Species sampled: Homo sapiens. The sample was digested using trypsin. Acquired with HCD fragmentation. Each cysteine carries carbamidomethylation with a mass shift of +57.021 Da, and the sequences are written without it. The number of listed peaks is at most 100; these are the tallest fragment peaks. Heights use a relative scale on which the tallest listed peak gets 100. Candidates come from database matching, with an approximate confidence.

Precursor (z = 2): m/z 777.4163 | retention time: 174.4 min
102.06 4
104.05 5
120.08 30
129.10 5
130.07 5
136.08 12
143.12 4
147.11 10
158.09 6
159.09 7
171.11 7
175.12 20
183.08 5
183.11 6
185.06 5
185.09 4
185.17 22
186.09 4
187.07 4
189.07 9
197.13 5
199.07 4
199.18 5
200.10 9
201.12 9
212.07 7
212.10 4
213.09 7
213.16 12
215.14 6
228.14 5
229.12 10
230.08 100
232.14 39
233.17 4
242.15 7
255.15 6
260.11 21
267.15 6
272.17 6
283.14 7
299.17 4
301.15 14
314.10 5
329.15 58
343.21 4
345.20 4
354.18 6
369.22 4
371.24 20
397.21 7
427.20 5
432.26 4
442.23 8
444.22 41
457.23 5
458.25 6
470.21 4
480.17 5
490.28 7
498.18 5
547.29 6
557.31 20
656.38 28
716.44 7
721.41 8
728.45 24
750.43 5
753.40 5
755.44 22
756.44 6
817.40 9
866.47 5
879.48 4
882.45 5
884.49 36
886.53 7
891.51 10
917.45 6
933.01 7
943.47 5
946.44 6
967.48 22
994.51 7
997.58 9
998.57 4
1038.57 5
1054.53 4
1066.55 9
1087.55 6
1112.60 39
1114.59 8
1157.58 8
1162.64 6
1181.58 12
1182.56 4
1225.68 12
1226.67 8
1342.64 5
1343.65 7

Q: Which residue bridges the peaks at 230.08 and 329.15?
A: The residue matching the gap of 99.07 is valine (V), residue mass 99.07.

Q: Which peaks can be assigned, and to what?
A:
102.06,E immonium
158.09,y1-NH3
175.12,y1
185.09,int(PD-CO)
185.17,int(VL-CO)
201.12,int(LN[Deamidated]-CO)
212.07,b2-H2O
213.09,int(PD)
213.16,int(VL)
229.12,int(LN[Deamidated])
230.08,b2
232.14,y2
301.15,a3
329.15,b3
369.22,y7-H2O^2+
427.20,y4-NH3
442.23,b4
444.22,y4
457.23,int(N[Deamidated]LEV)
490.28,y9-H2O^2+
557.31,y5
656.38,y6
755.44,y7
884.49,y8
997.58,y9
1112.60,y10
1225.68,y11

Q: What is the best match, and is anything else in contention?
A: DNVLN[Deamidated]LEVVLPDGR (almost certain)